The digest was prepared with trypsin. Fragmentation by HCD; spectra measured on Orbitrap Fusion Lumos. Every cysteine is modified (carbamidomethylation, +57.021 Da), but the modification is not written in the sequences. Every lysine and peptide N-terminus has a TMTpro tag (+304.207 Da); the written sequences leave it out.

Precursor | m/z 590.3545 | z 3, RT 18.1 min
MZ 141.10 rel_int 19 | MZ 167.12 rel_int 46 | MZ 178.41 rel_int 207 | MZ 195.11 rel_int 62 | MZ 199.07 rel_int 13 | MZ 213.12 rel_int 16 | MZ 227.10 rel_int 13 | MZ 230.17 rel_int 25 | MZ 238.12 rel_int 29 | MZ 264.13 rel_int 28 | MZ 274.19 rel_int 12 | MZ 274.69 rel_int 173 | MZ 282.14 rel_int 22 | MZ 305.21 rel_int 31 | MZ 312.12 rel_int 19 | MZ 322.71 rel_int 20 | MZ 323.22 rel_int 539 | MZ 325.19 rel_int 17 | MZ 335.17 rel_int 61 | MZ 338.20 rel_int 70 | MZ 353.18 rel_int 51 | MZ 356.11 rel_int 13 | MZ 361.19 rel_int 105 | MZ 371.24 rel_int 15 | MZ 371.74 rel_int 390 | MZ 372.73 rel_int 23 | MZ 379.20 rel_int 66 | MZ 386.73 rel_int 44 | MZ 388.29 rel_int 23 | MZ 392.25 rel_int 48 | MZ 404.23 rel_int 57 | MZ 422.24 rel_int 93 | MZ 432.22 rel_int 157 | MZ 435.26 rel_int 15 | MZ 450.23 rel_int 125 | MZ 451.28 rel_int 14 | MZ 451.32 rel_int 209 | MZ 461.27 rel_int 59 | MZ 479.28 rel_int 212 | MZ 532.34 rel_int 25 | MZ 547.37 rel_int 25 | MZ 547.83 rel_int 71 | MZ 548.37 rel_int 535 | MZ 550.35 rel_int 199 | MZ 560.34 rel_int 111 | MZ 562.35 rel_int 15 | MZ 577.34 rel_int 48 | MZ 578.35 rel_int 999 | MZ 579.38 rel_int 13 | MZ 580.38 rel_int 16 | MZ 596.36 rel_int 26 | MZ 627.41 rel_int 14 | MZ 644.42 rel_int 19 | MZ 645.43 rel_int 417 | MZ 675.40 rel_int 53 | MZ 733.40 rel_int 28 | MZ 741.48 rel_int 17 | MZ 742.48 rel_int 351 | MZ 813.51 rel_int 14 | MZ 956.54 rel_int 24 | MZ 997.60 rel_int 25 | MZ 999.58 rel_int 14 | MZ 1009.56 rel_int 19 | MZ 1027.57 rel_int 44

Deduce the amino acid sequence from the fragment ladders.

Precursor neutral mass is 1768.042 Da (m/z 590.3545, charge state 3+).

y series, read from the C-terminus, beginning at water plus a proton (19.018):
y1 451.32: +432.30 = K(+304.21)
y2 548.37: +97.05 = P
y3 645.43: +97.06 = P
y4 742.48: +97.05 = P
y5 813.51: +71.03 = A
y7 997.60: +184.09 = tentatively P + S, order unknown
Whole peptide (MH+) minus the last y ion: 771.45 = an unread stretch

Here is the b series, read from the N-terminus and starting from a proton (1.007):
b1 392.25: +391.24 = S with the terminal +304.21
b2 479.28: +87.03 = S
b3 578.35: +99.07 = V
b4 675.40: +97.05 = P
b? 956.54: +281.14 = an unread stretch
b? 1027.57: +71.03 = A

The complement of y 997.60 lies 97.06 from b 675.40: P

So far the sequence reads SSVPP<gap 184.09>APPPK, with masses in place of the unread parts.

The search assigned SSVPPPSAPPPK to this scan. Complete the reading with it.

PS weighs 184.085, for the gap of 184.09.
Total: 1768.038 Da calculated, 1768.042 Da from the precursor.

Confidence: near certain
Fragment matches:
b3 578.35
y3++ 323.22
y2 548.37
y3 645.43
y4++ 371.74
y4 742.48
b2 479.28
y1 451.32
a3 550.35
y2++ 274.69
internal PPPSA 450.23
b3-H2O 560.34
y8++ 547.83
internal PPPS 379.20
internal PP 195.11
b2-H2O 461.27
b4 675.40
internal PPSA 353.18
b1 392.25
internal PP-CO 167.12
b8 1027.57
cleaved tag 305.21
internal PPS-H2O 264.13
y9++ 596.36
y7 997.60
b7 956.54
internal PPS 282.14
b8-H2O 1009.56
a8 999.58
y5 813.51
a2 451.28
y3-H2O 627.41